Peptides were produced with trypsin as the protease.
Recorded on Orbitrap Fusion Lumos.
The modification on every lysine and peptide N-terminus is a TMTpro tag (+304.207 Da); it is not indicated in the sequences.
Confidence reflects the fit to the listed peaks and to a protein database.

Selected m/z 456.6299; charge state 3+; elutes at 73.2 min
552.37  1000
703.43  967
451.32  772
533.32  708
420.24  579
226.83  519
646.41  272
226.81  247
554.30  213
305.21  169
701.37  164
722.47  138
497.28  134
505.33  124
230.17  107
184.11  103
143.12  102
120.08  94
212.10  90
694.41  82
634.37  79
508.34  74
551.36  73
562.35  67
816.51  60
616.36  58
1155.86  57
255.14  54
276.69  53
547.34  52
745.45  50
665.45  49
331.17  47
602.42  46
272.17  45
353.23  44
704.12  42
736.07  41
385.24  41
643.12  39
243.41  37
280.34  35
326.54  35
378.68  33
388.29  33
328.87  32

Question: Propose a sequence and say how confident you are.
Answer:
* DLLGITK (very high, 98%)

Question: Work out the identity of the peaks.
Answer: 276.69: y2^2, 305.21: whole tag, 420.24: b1, 451.32: y1, 505.33: a2, 533.32: b2, 552.37: y2, 646.41: b3, 665.45: y3, 703.43: b4, 722.47: y4, 816.51: b5

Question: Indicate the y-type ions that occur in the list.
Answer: y1, y2, y3 and y4.

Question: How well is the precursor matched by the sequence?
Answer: The m/z should be 456.6300 in theory, so the error is -0.2 ppm.

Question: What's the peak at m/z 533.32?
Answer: The m/z 533.32 peak is b2, meaning the first 2 residues (DL), charge 1+.